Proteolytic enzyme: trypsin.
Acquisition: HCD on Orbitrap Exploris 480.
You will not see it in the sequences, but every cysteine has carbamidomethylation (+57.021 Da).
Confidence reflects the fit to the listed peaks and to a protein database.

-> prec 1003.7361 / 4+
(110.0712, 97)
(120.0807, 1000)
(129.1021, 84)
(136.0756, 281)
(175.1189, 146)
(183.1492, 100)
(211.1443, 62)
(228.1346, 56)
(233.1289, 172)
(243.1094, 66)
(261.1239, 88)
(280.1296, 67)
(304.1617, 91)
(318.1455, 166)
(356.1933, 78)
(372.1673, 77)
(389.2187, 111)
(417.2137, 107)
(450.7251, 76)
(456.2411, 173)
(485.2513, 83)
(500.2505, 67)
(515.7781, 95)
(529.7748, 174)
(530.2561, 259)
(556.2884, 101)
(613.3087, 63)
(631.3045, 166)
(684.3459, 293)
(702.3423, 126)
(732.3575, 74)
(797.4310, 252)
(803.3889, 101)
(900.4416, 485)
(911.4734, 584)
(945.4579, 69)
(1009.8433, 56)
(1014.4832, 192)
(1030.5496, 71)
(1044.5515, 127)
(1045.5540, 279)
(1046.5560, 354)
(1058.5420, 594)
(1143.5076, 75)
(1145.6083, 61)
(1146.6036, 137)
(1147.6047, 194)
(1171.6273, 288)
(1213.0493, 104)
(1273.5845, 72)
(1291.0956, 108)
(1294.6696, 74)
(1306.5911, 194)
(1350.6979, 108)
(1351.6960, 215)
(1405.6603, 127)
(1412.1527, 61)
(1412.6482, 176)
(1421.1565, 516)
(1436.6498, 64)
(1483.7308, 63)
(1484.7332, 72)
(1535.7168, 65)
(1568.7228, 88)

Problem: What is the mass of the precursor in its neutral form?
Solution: Computed: 4010.915 Da. Method: (m/z − 1.00728) × 4.

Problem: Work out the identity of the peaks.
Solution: {"y1 +R": 175.1189, "y2 +E": 304.1617, "y4 +PE": 530.2561, "y5 +T": 631.3045, "y6 +A": 702.3423, "y7 +T": 803.3889, "y8 +P": 900.4416, "y8^2+": 450.7251, "y9 +N": 1014.4832, "y11 +YE": 1306.5911, "y12 +V": 1405.6603, "y13 +Y": 1568.7228, "y20^2+": 1213.0493, "y22^2+ +GV": 1291.0956, "y24^2+ +PY": 1421.1565, "b3 +FSH": 372.1673, "b4 +L": 485.2513, "b5 +A": 556.2884, "b6 +G": 613.3087, "b7 +A": 684.3459, "b8 +I": 797.4310, "b9 +N": 911.4734, "b9^2+": 456.2411, "b10 +F": 1058.5420, "b10^2+": 529.7748, "b11 +I": 1171.6273, "y24-H2O^2+": 1412.1527, "y24-NH3^2+": 1412.6482, "a10": 1030.5496, "int(IP-CO)": 183.1492, "int(IP)": 211.1443, "int(IN)": 228.1346, "int(PY-CO)": 233.1289, "int(PY)": 261.1239, "int(PYG)": 318.1455, "int(GAIN)": 356.1933, "int(PYGV)": 417.2137, "immonium H": 110.0712, "immonium F": 120.0807, "immonium Y": 136.0756}

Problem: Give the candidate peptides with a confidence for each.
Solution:
1. FSHLAGAINFIPYGVTVDEFQHYVYENPTATPEER 99%

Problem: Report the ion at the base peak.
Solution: You are looking at immonium F at m/z 120.0807, which corresponds to the immonium ion of phenylalanine.

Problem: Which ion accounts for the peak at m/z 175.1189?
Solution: At m/z 175.1189: y1, corresponding to the last residue (R), charge 1+.

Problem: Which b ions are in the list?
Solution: b3, b4, b5, b6, b7, b8, b9, b10 and b11.

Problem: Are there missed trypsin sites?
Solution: No.